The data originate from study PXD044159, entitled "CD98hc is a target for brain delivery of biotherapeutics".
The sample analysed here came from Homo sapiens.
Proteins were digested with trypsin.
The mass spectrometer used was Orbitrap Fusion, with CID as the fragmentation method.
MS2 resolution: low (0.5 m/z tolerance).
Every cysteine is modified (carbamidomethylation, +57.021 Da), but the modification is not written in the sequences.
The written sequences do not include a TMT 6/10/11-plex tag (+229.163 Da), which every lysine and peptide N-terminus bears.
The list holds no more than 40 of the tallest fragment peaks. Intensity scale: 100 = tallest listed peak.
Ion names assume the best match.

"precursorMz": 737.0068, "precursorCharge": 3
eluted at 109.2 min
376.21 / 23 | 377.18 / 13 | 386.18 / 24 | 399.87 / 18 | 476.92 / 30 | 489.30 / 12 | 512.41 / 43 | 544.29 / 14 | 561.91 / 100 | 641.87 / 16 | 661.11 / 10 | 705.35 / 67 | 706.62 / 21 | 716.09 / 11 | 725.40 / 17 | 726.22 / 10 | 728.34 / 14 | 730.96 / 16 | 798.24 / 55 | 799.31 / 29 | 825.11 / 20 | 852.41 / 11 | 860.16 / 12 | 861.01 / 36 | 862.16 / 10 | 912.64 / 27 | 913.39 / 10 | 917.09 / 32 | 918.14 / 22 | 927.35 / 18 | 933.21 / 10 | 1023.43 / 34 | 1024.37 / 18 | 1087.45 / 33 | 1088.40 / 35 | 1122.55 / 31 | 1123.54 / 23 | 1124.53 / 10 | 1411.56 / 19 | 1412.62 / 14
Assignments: y4 (386.18), y8 (798.24), y8^2+ (399.87), y9 +E (927.35), y10 +C (1087.45), y10^2+ (544.29), b7^2+ (476.92), b8 +A (1023.43), b8^2+ (512.41), b9 +V (1122.55), b9^2+ (561.91), b10^2+ +C (641.87), b11 +E (1411.56), b11^2+ (706.62), b15^2+ (912.64), precursor-H2O^3+ (730.96), y8 M+1 (799.31), b8 M+1 (1024.37), b9 M+1 (1123.54), b11 M+1 (1412.62)
Sequences that fit:
* GMLCGFGAVCEPN(+0.98)AEGPGR | 75%